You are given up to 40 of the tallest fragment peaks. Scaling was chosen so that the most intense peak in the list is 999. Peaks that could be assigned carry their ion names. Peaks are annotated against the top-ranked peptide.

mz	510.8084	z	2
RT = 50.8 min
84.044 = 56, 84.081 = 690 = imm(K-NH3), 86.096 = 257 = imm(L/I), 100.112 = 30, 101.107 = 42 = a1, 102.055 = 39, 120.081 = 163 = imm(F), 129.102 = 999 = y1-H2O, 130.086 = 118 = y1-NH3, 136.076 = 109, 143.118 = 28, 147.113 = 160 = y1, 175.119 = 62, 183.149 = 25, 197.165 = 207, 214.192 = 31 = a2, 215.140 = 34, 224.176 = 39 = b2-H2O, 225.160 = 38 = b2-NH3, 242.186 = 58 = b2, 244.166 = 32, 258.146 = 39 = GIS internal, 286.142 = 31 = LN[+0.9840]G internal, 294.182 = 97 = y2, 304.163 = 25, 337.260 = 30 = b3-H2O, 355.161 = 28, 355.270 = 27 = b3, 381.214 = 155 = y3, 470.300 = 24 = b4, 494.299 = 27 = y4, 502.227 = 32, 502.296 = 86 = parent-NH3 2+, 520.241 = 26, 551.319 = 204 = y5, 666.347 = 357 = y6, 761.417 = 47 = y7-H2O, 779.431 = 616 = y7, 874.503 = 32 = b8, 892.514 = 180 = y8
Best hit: KILN[+0.9840]GISFK, probability 0.99
PTMs: deamidation on N4; Calculated monoisotopic mass: 1019.6015 Da; Error: +0.7 ppm; Share of listed intensity explained: 86%; Cleavages seen: 8 of 8; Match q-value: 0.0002

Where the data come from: The sample originates from Lathyrus oleraceus. Enzyme used for proteolysis: trypsin. Run on Orbitrap Eclipse.